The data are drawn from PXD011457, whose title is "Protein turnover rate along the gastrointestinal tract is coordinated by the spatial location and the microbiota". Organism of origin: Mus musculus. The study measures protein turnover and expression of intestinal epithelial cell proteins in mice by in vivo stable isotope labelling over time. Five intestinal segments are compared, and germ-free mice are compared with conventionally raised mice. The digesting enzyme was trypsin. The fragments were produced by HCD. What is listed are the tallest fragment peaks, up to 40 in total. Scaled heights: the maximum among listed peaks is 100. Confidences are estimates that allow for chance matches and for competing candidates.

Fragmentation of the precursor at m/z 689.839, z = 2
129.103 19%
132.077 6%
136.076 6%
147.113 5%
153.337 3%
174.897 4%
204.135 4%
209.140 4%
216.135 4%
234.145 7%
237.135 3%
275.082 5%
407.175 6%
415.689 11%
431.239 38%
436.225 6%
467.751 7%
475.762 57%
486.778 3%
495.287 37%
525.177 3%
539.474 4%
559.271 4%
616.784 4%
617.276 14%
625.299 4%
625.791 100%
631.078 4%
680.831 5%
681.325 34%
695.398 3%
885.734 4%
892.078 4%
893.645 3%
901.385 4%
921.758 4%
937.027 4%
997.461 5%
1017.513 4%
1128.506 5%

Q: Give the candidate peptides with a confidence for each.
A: NC(+57.02)DQRRIAMSK
Match probability: 0.99

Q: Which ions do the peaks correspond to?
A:
mz,ion
129.103,y1-H2O
147.113,y1
216.135,y2-H2O
234.145,y2
275.082,b2
407.175,b6-NH3^2+
415.689,b6^2+
436.225,y4
486.778,y8-NH3^2+
495.287,y8^2+
616.784,b10^2+
680.831,precursor-H2O^2+
681.325,precursor-NH3^2+
997.461,b8-NH3
1128.506,b9-NH3